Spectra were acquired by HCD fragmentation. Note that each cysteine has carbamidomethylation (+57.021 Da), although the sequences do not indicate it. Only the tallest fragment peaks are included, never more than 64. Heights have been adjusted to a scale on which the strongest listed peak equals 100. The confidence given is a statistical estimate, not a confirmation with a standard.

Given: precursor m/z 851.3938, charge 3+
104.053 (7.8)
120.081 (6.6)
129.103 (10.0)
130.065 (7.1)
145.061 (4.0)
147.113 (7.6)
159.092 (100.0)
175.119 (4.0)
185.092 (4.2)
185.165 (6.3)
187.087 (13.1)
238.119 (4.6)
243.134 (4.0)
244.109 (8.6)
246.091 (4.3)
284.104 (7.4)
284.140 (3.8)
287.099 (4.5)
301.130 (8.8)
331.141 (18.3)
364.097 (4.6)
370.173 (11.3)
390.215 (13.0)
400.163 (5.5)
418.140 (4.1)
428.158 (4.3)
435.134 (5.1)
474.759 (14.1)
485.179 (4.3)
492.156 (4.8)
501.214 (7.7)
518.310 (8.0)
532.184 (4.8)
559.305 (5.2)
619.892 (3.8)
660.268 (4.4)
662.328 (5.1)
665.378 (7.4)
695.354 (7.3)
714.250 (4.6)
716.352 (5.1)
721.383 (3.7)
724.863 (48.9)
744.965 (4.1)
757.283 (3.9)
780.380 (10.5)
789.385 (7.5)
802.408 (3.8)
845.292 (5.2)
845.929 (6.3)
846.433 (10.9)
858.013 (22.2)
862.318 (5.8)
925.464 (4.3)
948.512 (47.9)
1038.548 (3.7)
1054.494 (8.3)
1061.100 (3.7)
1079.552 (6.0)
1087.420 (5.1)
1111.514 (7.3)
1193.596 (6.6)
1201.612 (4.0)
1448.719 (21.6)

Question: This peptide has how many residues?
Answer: Peptide length = 22 residues.

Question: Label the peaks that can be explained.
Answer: {"imm M": 104.053, "imm F": 120.081, "y1-H2O": 129.103, "b2": 145.061, "y1": 147.113, "imm W": 159.092, "int(PS)": 185.092, "int(LE)": 243.134, "int(GW)": 244.109, "int(NM)": 246.091, "int(PW)": 284.140, "int(NGD)": 287.099, "int(WN)": 301.130, "b3": 331.141, "int(PSAN)": 370.173, "y3": 390.215, "int(GDNM)": 418.140, "b4-NH3": 428.158, "y7++": 474.759, "b5-NH3": 485.179, "int(PSANM)": 501.214, "y4": 518.310, "int(PWFK)": 559.305, "y5": 665.378, "b7-NH3": 714.250, "y12-NH3++": 716.352, "y12++": 724.863, "y13-H2O++": 780.380, "y13++": 789.385, "int(PWFKGW)": 802.408, "b8-NH3": 845.292, "y14++": 845.929, "y14++ M+1": 846.433, "b8": 862.318, "y7": 948.512, "y18++": 1054.494, "y8": 1079.552, "b10-NH3": 1087.420, "y19++": 1111.514, "y9": 1193.596, "y12": 1448.719}

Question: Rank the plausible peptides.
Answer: SGWNGDNMLEPSANMPWFKGWK
Assignment confidence: 0.99

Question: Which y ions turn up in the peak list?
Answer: y1, y3, y4, y5, y7, y8, y9, y12, y13, y14, y18 and y19.

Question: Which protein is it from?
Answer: Elongation factor 1-alpha 1 (EEF1A1, P68104), residues 194 to 215; number of other genes with the same peptide: 1.

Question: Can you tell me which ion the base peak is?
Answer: The annotation at m/z 159.092 is imm W, which stands for the immonium ion of tryptophan.